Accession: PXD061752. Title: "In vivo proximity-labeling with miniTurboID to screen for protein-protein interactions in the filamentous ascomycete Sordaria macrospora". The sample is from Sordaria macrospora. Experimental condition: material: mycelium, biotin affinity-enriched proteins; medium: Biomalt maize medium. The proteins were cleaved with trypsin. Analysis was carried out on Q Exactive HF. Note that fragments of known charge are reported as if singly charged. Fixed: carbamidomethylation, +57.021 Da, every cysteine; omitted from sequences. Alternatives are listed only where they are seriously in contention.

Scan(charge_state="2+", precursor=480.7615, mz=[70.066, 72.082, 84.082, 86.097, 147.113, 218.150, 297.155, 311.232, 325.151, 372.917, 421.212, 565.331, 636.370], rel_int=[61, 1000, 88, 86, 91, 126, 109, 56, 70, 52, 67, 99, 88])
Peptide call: [Gln->pyro-Glu]-QNVASFLAK
Estimated confidence: confident
Modified residues: cyclisation to pyroglutamate on the N-terminus | Mass error: +0.8 ppm | Bond coverage: 4 of 8 | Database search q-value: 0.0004 | From protein: Cryptochrome DASH (SMACR_01274, A0A8S8ZWB4) | Residues: 447-455 | Organism: Sordaria macrospora | Precursor neutral mass: 959.508 Da | Residues whose order the peaks leave open: Q1-V3, S5-L7
Assigned peaks:
V immonium 72.082
K-NH3 immonium 84.082
L/I immonium 86.097
y1 147.113
y2 218.150
a3 297.155
b3 325.151
y5 565.331
y6 636.370